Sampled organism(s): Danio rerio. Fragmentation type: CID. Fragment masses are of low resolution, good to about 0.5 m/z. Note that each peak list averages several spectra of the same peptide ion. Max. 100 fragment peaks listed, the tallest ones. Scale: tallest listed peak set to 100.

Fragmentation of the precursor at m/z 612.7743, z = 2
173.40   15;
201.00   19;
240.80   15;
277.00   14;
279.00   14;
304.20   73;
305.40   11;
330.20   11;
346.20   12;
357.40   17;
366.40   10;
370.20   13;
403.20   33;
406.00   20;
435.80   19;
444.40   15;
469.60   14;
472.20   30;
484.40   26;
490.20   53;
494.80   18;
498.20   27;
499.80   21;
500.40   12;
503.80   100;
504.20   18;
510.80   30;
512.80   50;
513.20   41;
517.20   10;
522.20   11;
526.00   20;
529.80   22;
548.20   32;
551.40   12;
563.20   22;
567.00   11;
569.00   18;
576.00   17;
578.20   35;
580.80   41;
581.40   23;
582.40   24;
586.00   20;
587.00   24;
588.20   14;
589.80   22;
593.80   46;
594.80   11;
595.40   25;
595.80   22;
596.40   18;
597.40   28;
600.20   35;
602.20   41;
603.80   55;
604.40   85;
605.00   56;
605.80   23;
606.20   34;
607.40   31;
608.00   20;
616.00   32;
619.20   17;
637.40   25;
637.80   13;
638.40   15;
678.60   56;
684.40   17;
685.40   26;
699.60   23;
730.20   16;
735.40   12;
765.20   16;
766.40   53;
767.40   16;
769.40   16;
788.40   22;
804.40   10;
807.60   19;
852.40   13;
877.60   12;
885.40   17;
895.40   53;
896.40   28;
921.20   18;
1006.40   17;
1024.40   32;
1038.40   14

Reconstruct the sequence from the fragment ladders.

Neutral precursor mass: 1223.534 Da, from m/z 612.7743 at charge 2+.

y series, read from the C-terminus, starting from water plus a proton (19.018):
y2 304.20: +285.18 = a gap, perhaps E + R, or V + W
y3 403.20: +99.00 = V
y4 490.20: +87.00 = S
y5 637.40: +147.20 = a mass that would fit F, or M(+15.99)
y6 766.40: +129.00 = E
y7 895.40: +129.00 = E
y8 1024.40: +129.00 = E
Delta mass, final y ion to intact peptide (MH+): 200.14 = a gap, perhaps A + E, or C + P, or L/I + S, or T + V

b ions: N-terminus first, starting mass one proton (1.007):
b2 201.00: +199.99 = a gap, perhaps A + E, or C + P, or L/I + S, or T + V
b3 330.20: +129.20 = E

Together the steps give <gap 199.99>EEE<gap 147.20>SV<gap 285.18>, with each open stretch written as its mass.

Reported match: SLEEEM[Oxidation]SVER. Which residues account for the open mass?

SL weighs 200.116, for the gap of 199.99.
M[Oxidation] weighs 147.035, for the gap of 147.20.
ER weighs 285.144, for the gap of 285.18.
Whole peptide: calculated 1223.534 Da, measured 1223.534.

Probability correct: 99%
Explained peaks: [(201.00, "b2"), (304.20, "y2"), (330.20, "b3"), (403.20, "y3"), (472.20, "y4-H2O"), (490.20, "y4"), (512.80, "y8(2+)"), (603.80, "precursor-H2O(2+)"), (637.40, "y5"), (766.40, "y6"), (767.40, "y6 13C"), (804.40, "b7-H2O"), (895.40, "y7"), (896.40, "y7 13C"), (1006.40, "y8-H2O"), (1024.40, "y8")]